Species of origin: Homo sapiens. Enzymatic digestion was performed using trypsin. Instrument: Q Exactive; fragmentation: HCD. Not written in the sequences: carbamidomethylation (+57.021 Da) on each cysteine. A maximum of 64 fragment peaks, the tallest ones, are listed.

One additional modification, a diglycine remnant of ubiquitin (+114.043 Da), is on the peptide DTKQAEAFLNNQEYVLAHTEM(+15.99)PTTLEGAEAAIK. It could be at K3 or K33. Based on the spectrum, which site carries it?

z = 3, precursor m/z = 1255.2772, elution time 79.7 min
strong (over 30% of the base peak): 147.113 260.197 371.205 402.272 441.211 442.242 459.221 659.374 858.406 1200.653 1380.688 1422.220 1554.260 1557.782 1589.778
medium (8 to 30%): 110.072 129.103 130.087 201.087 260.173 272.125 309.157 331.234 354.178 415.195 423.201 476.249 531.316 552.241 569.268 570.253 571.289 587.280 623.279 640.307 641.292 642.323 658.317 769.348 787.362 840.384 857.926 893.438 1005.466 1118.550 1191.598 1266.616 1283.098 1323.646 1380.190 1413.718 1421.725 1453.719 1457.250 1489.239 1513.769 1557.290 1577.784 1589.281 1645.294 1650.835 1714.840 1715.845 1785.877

The modification lies on K3, hence DTK(+114.04)QAEAFLNNQEYVLAHTEM(+15.99)PTTLEGAEAAIK. When tested against y4 at 402.272, b3 at 459.221 and y12 at 1200.653, the placement at K3 holds and the placement at K33 does not.

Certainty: 99%
Peaks accounted for:
459.221 → b3
441.211 → b3-H2O
1200.653 → y12
402.272 → y4
659.374 → y7
442.242 → int. K(+114.04)QA
371.205 → int. K(+114.04)Q
1589.778 → y29++ isotope
1380.688 → y25++ isotope
858.406 → b7
147.113 → y1
1557.782 → y29-CH4SO++ isotope
1422.220 → y26-CH4SO++ isotope
260.197 → y2
331.234 → y3
570.253 → b4-NH3
129.103 → y1-H2O
658.317 → b5
1489.239 → y27++
1453.719 → y26++
1323.646 → y24++
1577.784 → y15
571.289 → int. K(+114.04)QAE
587.280 → b4
531.316 → y5
641.292 → b5-NH3
1005.466 → b8
1380.190 → y25++
110.072 → immonium H
1715.845 → y16 isotope
201.087 → int. AE
857.926 → y16++
1118.550 → b9
787.362 → b6
769.348 → b6-H2O
1589.281 → y29++
1421.725 → y26-CH4SO++
1714.840 → y16
130.087 → y1-NH3
1650.835 → y16-CH4SO
840.384 → b7-H2O
272.125 → int. AEA
569.268 → b4-H2O
1785.877 → y17
1266.616 → y23++
640.307 → b5-H2O
893.438 → y17++
1557.290 → y29-CH4SO++